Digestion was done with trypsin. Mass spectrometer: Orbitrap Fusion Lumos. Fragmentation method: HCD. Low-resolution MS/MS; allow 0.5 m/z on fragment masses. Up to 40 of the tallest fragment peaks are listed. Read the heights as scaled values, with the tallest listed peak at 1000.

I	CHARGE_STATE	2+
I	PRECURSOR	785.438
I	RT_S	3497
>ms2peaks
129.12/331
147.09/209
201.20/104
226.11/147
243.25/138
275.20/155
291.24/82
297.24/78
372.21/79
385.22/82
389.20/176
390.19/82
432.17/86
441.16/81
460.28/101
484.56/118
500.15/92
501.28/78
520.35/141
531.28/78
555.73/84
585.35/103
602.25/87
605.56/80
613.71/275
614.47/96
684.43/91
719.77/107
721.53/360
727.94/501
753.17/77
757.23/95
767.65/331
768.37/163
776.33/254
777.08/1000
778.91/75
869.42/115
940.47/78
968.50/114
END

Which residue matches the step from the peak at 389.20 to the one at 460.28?
A gap of 71.08 fits alanine (A), residue mass 71.04.

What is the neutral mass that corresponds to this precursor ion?
The value is 1568.861 Da, the product of (m/z − 1.00728) and 2.

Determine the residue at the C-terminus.
K, lysine.

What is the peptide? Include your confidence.
DLDRIAGQVAAANKK
Confidence: 0.99
Other candidates: n/a

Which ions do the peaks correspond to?
y14++ (727.94), y1-H2O (129.12), prec-H2O++ (776.33), y1 (147.09), y3 (389.20), y2 (275.20), b10++ (520.35), b8 (869.42), b9 (968.50), a2 (201.20), a5 or y6-NH3 (585.35), y4 (460.28), b4 (500.15), b6 or y7-NH3 (684.43), y6 (602.25), y3-NH3 (372.21), y5 (531.28)

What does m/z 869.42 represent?
At m/z 869.42 the ion is b8, which denotes the first 8 residues (DLDRIAGQ), charge 1+.